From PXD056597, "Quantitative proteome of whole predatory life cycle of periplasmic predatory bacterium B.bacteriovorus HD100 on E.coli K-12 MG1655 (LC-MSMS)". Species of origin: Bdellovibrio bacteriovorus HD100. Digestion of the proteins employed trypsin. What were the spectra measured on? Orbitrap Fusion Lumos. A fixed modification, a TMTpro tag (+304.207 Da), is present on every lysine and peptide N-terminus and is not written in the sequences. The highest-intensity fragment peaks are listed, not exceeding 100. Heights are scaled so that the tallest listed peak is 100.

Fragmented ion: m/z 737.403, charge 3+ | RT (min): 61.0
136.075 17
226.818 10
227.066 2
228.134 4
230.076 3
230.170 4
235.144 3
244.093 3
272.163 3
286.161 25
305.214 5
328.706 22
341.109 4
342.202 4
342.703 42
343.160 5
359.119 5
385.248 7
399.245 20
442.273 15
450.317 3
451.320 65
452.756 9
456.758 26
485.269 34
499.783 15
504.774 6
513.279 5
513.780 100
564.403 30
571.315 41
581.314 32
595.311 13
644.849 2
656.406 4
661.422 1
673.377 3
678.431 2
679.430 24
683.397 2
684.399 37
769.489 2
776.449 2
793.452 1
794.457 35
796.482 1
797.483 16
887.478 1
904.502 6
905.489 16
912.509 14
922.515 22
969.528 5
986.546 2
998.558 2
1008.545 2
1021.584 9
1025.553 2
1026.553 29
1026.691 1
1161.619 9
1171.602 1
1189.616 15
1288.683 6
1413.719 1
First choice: HEIIDGGYVQDDIK
Assignment confidence: very strong
PTMs: only the fixed ones | Elemental formula: C86[13C]14H158N20[15N]4O31 | Theoretical neutral mass: 2209.1876 Da | Cleavages seen: 13 of 13 | From protein: Alkyl hydroperoxide reductase, subunit F (ahpF, Q6MK91) | Precursor neutral mass: 2209.187 Da
Assignments: b7++ 513.780, y1 451.320, b3++ 342.703, b2 571.315, b3 684.399, y4 794.457, b6++ 485.269, y2 564.403, b7 1026.553, b5++ 456.758, b2++ 286.161, y3 679.430, y5 922.515, b4++ 399.245, imm. Y 136.075, b4 797.483, y5-NH3 905.489, b8 1189.616, b1 442.273, b5 912.509, b8++ 595.311, a8 1161.619, y6 1021.584, y5-H2O++ 452.756, b7-H2O++ 504.774, y5-H2O 904.502, b9 1288.683, int(VQD) 343.160, int(QDD) 359.119, b6 969.528, whole tag 305.214, a3 656.406, int(IID) 342.202, int(VQ) 228.134, int(QD) 244.093, int(DGG) 230.076, y4-H2O 776.449, b9++ 644.849, a4 769.489, a7 998.558, b7-H2O 1008.545, y3-H2O 661.422, y10 1413.719, b8-H2O 1171.602